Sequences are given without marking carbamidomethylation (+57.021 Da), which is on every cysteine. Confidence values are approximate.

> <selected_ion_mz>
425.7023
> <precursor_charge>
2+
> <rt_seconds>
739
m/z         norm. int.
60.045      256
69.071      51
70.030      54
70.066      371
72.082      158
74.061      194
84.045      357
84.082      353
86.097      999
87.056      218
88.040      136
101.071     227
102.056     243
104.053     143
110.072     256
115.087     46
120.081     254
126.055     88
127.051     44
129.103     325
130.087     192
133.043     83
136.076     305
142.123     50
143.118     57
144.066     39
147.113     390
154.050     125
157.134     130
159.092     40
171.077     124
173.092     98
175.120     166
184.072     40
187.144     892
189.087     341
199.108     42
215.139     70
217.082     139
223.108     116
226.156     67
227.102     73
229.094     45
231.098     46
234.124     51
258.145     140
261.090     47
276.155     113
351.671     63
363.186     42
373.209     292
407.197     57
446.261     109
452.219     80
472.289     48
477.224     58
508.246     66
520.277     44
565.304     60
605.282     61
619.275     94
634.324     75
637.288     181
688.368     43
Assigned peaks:
- y1 +K, 147.113
- y2 +E, 276.155
- y3 +P, 373.209
- y4 +F, 520.277
- y5 +N, 634.324
- b2 +SE, 217.082
- y1-H2O, 129.103
- y1-NH3, 130.087
- y2-H2O, 258.145
- a1, 60.045
- a2, 189.087
- immonium P, 70.066
- immonium E-H2O, 84.045
- immonium K-NH3, 84.082
- immonium N, 87.056
- immonium E, 102.056
- immonium F, 120.081
Likeliest peptide: SENFPEK
How sure: 99%
PTMs: none
Calculated mass: 849.3868 Da
Bonds covered: 5 of 6
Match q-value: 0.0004
Neutral mass: 849.390 Da
Stretches of unproven order: S1-E2

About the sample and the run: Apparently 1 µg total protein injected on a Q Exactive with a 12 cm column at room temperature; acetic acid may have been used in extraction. Protease for the digest: trypsin. Spectra were acquired by HCD fragmentation.